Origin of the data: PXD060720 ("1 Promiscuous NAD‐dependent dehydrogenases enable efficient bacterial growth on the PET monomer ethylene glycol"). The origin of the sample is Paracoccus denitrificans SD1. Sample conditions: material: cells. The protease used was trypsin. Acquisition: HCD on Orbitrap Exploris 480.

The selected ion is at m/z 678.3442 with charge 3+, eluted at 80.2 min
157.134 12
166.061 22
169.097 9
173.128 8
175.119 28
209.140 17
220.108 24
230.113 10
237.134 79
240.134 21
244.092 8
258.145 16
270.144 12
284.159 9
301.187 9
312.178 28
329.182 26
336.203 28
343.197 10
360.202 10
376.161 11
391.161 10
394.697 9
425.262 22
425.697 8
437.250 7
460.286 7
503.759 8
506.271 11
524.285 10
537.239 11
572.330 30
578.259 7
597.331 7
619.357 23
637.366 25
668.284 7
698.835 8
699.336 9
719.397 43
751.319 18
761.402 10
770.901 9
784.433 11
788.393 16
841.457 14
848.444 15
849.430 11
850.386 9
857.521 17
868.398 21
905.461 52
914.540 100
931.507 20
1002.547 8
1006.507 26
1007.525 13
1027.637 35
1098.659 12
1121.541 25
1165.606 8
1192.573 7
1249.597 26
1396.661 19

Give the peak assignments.
mz,ion
175.119,y1
209.140,a2
237.134,b2
244.092,int. GAD
312.178,y2
336.203,b3
360.202,y5^2
391.161,int. FGAD
425.262,y3
437.250,b4
503.759,y8^2
506.271,b5-H2O
524.285,b5
572.330,y4
619.357,b6-H2O
637.366,b6
698.835,y12^2
699.336,y12^2 M+1
719.397,y5
784.433,b7
841.457,b8
848.444,y6
905.461,y7
1006.507,y8
1121.541,y9
1192.573,y10
1249.597,y11
1396.661,y12

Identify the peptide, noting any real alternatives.
VHVTSIFGADTGEFFIHR - secure

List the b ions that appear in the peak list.
b2, b3, b4, b5, b6, b7 and b8.

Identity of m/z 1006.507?
Ion y8 is the peak at m/z 1006.507: the last 8 residues (TGEFFIHR), charge 1+.